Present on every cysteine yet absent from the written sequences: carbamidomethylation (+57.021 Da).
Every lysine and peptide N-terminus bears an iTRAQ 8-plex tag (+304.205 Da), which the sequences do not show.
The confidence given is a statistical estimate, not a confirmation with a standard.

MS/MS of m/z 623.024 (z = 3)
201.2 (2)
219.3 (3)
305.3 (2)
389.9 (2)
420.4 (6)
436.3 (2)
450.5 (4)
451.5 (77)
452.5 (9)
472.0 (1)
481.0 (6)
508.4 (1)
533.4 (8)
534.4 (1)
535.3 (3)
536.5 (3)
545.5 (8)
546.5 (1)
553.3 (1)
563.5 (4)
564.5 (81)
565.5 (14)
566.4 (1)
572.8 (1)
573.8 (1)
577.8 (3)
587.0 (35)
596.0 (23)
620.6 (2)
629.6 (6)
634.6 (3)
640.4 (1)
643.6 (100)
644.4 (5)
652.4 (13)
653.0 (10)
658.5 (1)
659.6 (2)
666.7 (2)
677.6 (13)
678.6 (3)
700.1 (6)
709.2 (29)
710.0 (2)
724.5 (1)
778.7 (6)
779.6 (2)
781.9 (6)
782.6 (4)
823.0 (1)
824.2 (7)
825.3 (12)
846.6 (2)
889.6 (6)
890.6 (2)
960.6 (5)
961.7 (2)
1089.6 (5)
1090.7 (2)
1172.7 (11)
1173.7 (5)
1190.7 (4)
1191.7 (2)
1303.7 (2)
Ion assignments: y1 at 451.5; y2 at 564.5; y3 at 677.6; y4 at 778.7; b1 at 420.4; b2 at 533.4; b6 at 889.6; b7 at 960.6; b8 at 1089.6; b8 2+ at 545.5; b10 at 1303.7; b10 2+ at 652.4; b11 2+ at 709.2; b8-H2O 2+ at 536.5; b9-H2O at 1172.7; b10-H2O 2+ at 643.6; b11-H2O 2+ at 700.1; b9-H2O 2+ or y8-H2O 2+ at 587.0; y8 2+ or b9 2+ at 596.0; y1 iso1 at 452.5; b2 iso1 at 534.4; y2 iso1 at 565.5; y3 iso1 at 678.6; y4 iso1 at 779.6; b6 iso1 at 890.6; b7 iso1 at 961.7; b8 iso1 at 1090.7; b9-H2O iso1 at 1173.7
Peptide: DLSGPDAETLLK - very strong
Modified residues: only the fixed ones; Theoretical neutral mass: 1866.0560 Da; Measured neutral mass: 1866.050 Da; Order not fixed by the main ion series: S3-D6

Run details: Origin (species): Rattus rattus. Sample conditions: material: INS-1E insulinoma cells; strain: INS-1E. The protease here was trypsin. Instrument = LTQ Orbitrap Velos; fragmentation = CID. Fragment masses are of low resolution, good to about 0.5 m/z.